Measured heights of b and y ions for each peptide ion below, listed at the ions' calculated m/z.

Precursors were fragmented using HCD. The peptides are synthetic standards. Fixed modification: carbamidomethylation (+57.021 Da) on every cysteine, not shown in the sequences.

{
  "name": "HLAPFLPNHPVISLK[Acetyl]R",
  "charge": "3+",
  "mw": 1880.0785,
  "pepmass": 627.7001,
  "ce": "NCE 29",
  "m_z": [175.119,251.150,322.187,345.224,427.777,458.309,496.306,514.277,545.341,566.309,601.854,612.338,658.425,679.393,731.930,757.493,780.456,815.975,854.546,872.517,890.488,991.605,1027.547,1105.648,1202.700],
  "int": [7,90,28,1,17,1,8,15,11,5,34,3,26,20,5,10,64,60,100,13,21,7,6,3,29],
  "assignment": ["y(1)","b(2)","b(3)","y(2)","y(7)++","y(3)","y(8)++","b(9)++","y(4)","b(5)","y(10)++","b(11)++","y(5)","b(6)","y(12)++","y(6)","y(13)++","y(14)++","y(7)","y(15)++","b(8)","y(8)","b(9)","y(9)","y(10)"]
}

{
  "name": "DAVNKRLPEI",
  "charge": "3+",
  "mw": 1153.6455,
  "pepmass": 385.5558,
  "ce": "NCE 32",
  "m_z": [132.102,187.071,342.693,358.197,399.235,435.264,471.281,484.798,512.283,520.317,627.382,684.379,755.477,797.463,869.520],
  "int": [100,82,17,19,19,35,5,37,14,18,12,6,16,4,19],
  "assignment": ["y(1)","b(2)","b(6)++","y(3)","b(7)++","y(7)++","y(4)","y(8)++","b(9)++","y(9)++","y(5)","b(6)","y(6)","b(7)","y(7)"]
}

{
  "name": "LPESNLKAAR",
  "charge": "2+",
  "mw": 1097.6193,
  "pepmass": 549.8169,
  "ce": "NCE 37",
  "m_z": [175.119,211.144,246.156,279.690,317.193,336.711,380.227,427.219,444.749,445.288,493.275,558.372,672.415,759.447,888.490,985.543],
  "int": [11,9,4,1,13,2,17,1,12,18,100,12,12,58,47,20],
  "assignment": ["y(1)","b(2)","y(2)","y(5)++","y(3)","y(6)++","y(7)++","b(4)","y(8)++","y(4)","y(9)++","y(5)","y(6)","y(7)","y(8)","y(9)"]
}

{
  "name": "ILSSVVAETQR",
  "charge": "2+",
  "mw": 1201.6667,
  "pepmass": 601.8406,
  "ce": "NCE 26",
  "m_z": [175.119,227.175,303.178,314.207,401.239,404.225,500.308,533.268,545.299,599.376,604.305,703.373,802.442,889.474,976.506,1089.590],
  "int": [2,38,2,7,2,8,7,12,1,2,40,72,15,18,100,6],
  "assignment": ["y(1)","b(2)","y(2)","b(3)","b(4)","y(3)","b(5)","y(4)","y(10)++","b(6)","y(5)","y(6)","y(7)","y(8)","y(9)","y(10)"]
}

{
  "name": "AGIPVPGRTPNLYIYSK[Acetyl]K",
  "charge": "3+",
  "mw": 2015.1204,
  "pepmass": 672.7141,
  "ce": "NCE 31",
  "m_z": [147.113,242.150,317.218,404.250,567.314,680.398,741.409,789.936,839.470,843.461,887.996,1578.864],
  "int": [2,2,3,3,6,4,2,100,5,2,33,1],
  "assignment": ["y(1)","b(3)","y(2)","y(3)","y(4)","y(5)","y(12)++","y(13)++","y(14)++","y(6)","y(15)++","y(13)"]
}

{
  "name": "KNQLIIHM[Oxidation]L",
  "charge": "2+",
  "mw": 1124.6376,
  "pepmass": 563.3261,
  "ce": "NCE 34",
  "m_z": [132.102,243.145,279.137,371.204,416.196,424.261,484.288,497.779,529.280,597.372,642.364,710.456,755.448,847.515,883.507,997.550],
  "int": [29,22,74,13,100,99,16,30,38,32,19,54,12,23,6,14],
  "assignment": ["y(1)","b(2)","y(2)","b(3)","y(3)","b(7)++","b(4)","b(8)++","y(4)","b(5)","y(5)","b(6)","y(6)","b(7)","y(7)","y(8)"]
}

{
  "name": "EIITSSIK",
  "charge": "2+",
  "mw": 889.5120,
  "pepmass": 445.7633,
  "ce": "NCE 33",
  "m_z": [147.113,243.134,260.197,324.700,347.229,434.261,535.309,648.393,761.477],
  "int": [21,8,13,2,16,39,100,61,2],
  "assignment": ["y(1)","b(2)","y(2)","y(6)++","y(3)","y(4)","y(5)","y(6)","y(7)"]
}

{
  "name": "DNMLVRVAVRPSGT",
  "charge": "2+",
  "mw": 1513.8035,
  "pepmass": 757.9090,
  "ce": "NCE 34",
  "m_z": [120.066,177.087,230.077,361.118,361.172,474.202,517.273,521.312,577.827,616.341,643.374,687.378,698.380,700.396,729.371,786.447,828.440,899.477,998.545],
  "int": [6,2,49,32,19,13,6,3,30,6,6,16,9,100,9,20,4,7,7],
  "assignment": ["y(1)","y(2)","b(2)","b(3)","y(4)","b(4)","y(5)","y(10)++","b(10)++","y(6)","y(12)++","y(7)","b(13)++","y(13)++","b(6)","y(8)","b(7)","b(8)","b(9)"]
}

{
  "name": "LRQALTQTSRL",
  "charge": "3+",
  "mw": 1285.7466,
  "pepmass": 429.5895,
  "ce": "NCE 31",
  "m_z": [132.102,199.629,235.148,238.645,270.192,288.203,291.690,342.214,353.198,375.235,398.251,445.259,469.288,476.283,578.333,582.372,604.341,705.389,811.478],
  "int": [2,4,9,2,10,4,6,19,2,33,22,5,100,97,3,64,52,35,3],
  "assignment": ["y(1)","b(3)++","b(4)++","y(4)++","b(2)","y(2)","b(5)++","b(6)++","y(6)++","y(3)","b(3)","y(8)++","b(4)","y(4)","b(10)++","b(5)","y(5)","y(6)","b(7)"]
}